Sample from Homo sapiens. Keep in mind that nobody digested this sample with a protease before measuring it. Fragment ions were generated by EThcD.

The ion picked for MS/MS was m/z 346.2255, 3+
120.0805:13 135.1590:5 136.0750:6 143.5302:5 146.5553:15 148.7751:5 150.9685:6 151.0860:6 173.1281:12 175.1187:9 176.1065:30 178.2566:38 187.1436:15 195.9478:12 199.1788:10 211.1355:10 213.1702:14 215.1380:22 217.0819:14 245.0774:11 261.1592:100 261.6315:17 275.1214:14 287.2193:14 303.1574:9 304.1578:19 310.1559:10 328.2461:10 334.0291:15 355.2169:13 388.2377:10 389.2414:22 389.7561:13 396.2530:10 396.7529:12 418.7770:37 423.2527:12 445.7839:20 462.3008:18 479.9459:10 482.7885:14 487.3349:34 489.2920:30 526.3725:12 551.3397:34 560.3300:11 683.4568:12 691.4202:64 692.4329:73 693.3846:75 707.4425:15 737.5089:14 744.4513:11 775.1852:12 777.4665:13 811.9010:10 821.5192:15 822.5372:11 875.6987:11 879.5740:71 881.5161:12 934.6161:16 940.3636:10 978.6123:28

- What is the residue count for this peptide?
  Length: 9 residues.

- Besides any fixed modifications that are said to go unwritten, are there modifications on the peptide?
  No modification to report.

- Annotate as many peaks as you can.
  879.5740: c8; 418.7770: y7²⁺; 551.3397: z5; 487.3349: c4; 934.6161: z8+H; 707.4425: z6; 355.2169: z3; 683.4568: c6; 173.1281: a2; 175.1187: y1

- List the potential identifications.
  SLLRVPVPR (99%)

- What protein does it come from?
  Homeobox protein HMX2 (HMX2, A2RU54), residues 236 to 244.